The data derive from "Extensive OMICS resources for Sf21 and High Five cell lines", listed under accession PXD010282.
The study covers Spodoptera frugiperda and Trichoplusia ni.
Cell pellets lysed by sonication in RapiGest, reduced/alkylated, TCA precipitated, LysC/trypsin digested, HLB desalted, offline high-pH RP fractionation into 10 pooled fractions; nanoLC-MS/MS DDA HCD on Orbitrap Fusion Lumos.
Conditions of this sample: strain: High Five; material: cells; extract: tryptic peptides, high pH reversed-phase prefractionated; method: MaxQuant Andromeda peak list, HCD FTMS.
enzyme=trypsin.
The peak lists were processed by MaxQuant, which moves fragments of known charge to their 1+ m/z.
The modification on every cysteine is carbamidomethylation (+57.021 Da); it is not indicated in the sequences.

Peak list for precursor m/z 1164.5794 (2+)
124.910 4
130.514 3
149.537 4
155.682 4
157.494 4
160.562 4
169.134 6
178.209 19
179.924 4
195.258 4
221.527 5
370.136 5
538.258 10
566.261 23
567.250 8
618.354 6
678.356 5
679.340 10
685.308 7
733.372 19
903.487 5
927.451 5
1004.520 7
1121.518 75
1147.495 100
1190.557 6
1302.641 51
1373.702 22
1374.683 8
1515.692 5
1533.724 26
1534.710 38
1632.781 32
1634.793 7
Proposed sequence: QNSGPVLVCAPSNTAVDQLTEK
How sure: good, 90%
Precursor mass error: +0.7 ppm
Bonds covered: 8 of 21
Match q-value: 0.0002
Observed mass: 2327.144 Da
Interpreted peaks:
  370.136 b4-17
  566.261 b6-17
  618.354 y5
  678.356 b7-18
  679.340 b7-17
  733.372 y6
  903.487 y8
  1004.520 y9
  1302.641 y12
  1373.702 y13
  1515.692 y14-18
  1533.724 y14
  1632.781 y15